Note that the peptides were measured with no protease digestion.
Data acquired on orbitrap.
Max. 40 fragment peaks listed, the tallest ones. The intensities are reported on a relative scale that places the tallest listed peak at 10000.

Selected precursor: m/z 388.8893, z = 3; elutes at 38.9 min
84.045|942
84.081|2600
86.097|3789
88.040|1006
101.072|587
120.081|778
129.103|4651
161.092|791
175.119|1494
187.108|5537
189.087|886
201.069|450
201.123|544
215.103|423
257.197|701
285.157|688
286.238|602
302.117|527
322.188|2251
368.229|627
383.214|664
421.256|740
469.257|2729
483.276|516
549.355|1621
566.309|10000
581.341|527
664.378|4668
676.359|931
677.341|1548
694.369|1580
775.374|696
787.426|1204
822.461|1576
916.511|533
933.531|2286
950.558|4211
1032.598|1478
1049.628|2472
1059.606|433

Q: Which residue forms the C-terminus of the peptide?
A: R, that is, arginine.

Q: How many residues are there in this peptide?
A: 9 amino acid residues.

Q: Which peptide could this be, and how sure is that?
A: DVKKQPFFR (prob. 99%)

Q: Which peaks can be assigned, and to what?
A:
m/z 84.045: immonium Q-NH3
m/z 84.081: immonium K-NH3
m/z 88.040: a1+
m/z 101.072: immonium Q
m/z 120.081: immonium F
m/z 175.119: y1+
m/z 187.108: a2+
m/z 215.103: b2+
m/z 257.197: KK internal
m/z 322.188: y2+
m/z 383.214: prec-NH3+++
m/z 469.257: y3+
m/z 566.309: y4+
m/z 581.341: b5-H2O+
m/z 677.341: y5-NH3+
m/z 694.369: y5+
m/z 822.461: y6+
m/z 933.531: y7-NH3+
m/z 950.558: y7+
m/z 1032.598: y8-NH3+
m/z 1049.628: y8+

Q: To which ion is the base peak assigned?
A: The peak at m/z 566.309 is the ion y4+, which here means the last 4 residues (PFFR), charge 1+.

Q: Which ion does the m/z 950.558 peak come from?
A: mz=950.558; ion=y7+; description=the last 7 residues (KKQPFFR), charge 1+